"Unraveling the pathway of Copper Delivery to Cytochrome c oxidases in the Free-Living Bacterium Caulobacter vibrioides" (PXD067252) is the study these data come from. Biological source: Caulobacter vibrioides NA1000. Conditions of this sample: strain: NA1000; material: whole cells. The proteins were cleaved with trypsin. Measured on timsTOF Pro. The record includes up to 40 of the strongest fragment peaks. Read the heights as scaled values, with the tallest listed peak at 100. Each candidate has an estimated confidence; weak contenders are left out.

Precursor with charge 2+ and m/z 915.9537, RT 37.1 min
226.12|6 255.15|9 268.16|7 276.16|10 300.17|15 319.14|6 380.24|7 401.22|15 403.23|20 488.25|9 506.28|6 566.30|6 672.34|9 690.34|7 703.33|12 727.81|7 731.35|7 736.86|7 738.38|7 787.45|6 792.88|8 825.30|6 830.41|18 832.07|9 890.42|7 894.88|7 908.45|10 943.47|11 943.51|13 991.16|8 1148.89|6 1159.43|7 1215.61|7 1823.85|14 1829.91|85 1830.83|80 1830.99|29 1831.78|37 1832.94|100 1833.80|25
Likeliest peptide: WLTSQSGQLTYYEVR
Conf.: secure
Mods: none | Chemical formula: C83H123N21O26 | Precursor error: -1.1 ppm | Explained intensity: 19% | From protein: Cytochrome c family protein (CCNA_00593, A0A0H3C5U3) | Organism: Caulobacter vibrioides | Residues the ladder does not order: W1-L2, G7-Q8, T10-Y11, E13-R15
Peak annotations: 403.23: y3, 566.30: y4, 830.41: y6, 943.47: y7, 1215.61: y10, 672.34: y11²⁺, 300.17: b2, 401.22: b3, 488.25: b4, 703.33: b6